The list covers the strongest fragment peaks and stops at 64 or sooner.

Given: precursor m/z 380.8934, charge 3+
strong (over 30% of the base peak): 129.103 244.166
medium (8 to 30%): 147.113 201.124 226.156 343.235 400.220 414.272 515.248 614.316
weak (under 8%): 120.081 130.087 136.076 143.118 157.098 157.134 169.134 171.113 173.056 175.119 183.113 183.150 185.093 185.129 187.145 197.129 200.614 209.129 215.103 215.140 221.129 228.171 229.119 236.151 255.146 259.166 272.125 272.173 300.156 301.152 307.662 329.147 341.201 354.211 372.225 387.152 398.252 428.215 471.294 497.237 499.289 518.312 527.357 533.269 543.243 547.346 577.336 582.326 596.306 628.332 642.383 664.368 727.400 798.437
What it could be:
- VKGDVDLAVPK - almost certain
Elemental formula: C51H89N13O16
Calculated monoisotopic mass: 1139.6550 Da
Intensity explained: 78%
Bonds covered: 8 of 10
Peak labels:
  147.11 y1
  244.17 y2
  343.24 y3
  414.27 y4
  527.36 y5
  642.38 y6
  228.17 b2
  400.22 b4
  200.61 b4++
  499.29 b5
  614.32 b6
  307.66 b6++
  727.40 b7
  798.44 b8
  129.10 y1-H2O
  130.09 y1-NH3
  226.16 y2-H2O
  596.31 b6-H2O
  372.23 a4
  471.29 a5
  143.12 AV-CO internal
  157.13 LA-CO internal
  169.13 VP-CO internal
  171.11 AV internal
  173.06 GD internal
  185.13 LA internal
  197.13 VP internal
  201.12 DL-CO internal
  215.10 DV internal
  229.12 DL internal
  272.13 GDV internal
  300.16 DLA internal
  301.15 KGD internal
  387.15 GDVD internal

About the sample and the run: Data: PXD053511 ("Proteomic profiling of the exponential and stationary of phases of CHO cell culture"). The origin of the sample is Cricetulus griseus. The sample: strain: CHO-K1GS (non-antibody producing); material: cell pellet; medium: CD FortiCHO with 4 mM L-glutamine; treatment: cycloheximide before harvest; dose: 100 µg/ml for 5 min; time: 96 h (exponential phase). Digestion: trypsin. Instrument: Orbitrap Eclipse; fragmentation: HCD.